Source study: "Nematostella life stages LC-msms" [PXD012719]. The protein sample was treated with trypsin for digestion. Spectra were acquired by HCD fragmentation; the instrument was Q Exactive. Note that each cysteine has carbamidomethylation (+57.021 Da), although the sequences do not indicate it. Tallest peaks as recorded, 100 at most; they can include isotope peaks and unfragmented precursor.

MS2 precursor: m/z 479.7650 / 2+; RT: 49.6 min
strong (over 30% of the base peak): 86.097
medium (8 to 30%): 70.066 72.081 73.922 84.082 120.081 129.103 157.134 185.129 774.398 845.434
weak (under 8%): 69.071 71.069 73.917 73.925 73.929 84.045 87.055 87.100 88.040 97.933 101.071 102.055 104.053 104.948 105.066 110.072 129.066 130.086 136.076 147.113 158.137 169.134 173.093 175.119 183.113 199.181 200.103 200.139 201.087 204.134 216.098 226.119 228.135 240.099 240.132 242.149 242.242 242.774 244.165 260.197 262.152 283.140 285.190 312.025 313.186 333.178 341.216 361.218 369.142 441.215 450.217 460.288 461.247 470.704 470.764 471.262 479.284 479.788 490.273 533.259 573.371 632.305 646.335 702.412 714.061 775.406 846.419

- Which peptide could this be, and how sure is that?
  IAGALAEEGK, probability 99%

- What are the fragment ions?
  84.045 imm. E-H2O | 84.082 imm. K-NH3 | 86.097 imm. L/I | 87.100 imm. L/I isotope | 101.071 internal AG-CO | 102.055 imm. E | 129.066 internal AG | 129.103 y1-H2O | 130.086 y1-NH3 | 147.113 y1 | 157.134 a2 | 158.137 a2 isotope | 173.093 internal AE-CO | 185.129 b2 | 200.103 internal AGA | 201.087 internal AE | 204.134 y2 | 242.149 b3 | 285.190 a4 | 313.186 b4 | 333.178 y3 | 533.259 y5 | 646.335 y6 | 774.398 y8 | 775.406 y8 isotope | 845.434 y9

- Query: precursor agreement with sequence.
  The error is +2.4 ppm, given a calculated m/z of 479.7638.

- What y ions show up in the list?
  y1, y2, y3, y5, y6, y8 and y9.

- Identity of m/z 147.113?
  The identity of the m/z 147.113 peak is y1: the last residue (K), charge 1+.